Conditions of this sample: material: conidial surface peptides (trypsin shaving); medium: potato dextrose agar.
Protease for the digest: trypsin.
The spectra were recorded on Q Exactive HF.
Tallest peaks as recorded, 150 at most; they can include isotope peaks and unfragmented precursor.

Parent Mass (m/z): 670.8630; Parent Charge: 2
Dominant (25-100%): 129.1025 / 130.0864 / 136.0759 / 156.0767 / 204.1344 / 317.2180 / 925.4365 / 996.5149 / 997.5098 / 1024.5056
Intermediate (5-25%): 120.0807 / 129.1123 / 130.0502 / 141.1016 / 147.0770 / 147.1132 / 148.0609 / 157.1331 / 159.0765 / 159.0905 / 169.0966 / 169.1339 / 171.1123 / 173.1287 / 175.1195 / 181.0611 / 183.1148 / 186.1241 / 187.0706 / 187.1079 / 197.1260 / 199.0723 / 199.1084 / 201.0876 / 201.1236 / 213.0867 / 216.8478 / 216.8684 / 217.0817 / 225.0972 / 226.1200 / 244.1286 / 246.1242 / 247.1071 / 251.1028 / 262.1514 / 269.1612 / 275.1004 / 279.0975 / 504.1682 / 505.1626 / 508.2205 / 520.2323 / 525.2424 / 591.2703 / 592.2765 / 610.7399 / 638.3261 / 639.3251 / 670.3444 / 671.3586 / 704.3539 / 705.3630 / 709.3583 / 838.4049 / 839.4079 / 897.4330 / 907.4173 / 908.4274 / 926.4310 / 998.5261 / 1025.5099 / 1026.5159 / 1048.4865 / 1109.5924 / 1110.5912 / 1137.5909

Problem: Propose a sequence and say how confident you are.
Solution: (-17.03)-QQRELAESVIGK
Conf.: almost certain

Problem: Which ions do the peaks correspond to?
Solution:
- 147.11: y1
- 204.13: y2
- 317.22: y3
- 525.24: b4
- 638.33: b5
- 709.36: b6
- 838.40: b7
- 925.44: b8
- 1024.51: b9
- 1137.59: b10
- 129.10: y1-18
- 130.09: y1-17
- 186.12: y2-18
- 187.11: y2-17
- 508.22: b4-17
- 996.51: a9
- 1109.59: a10
- 129.11: immonium R
- 639.33: b5 isotope
- 839.41: b7 isotope
- 997.51: a9 isotope
- 1025.51: b9 isotope
- 1026.52: b9 2nd isotope
- 1110.59: a10 isotope

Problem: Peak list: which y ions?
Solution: y1, y2 and y3.

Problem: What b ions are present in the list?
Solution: b4, b5, b6, b7, b8, b9 and b10.

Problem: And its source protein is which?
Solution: ATP synthase subunit 4 (An16g07290, A0A3F3RLS5, Aspergillus niger), residues 202 to 213 (shared; other genes: 5).

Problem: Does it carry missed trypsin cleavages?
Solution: The count is 1, after R3.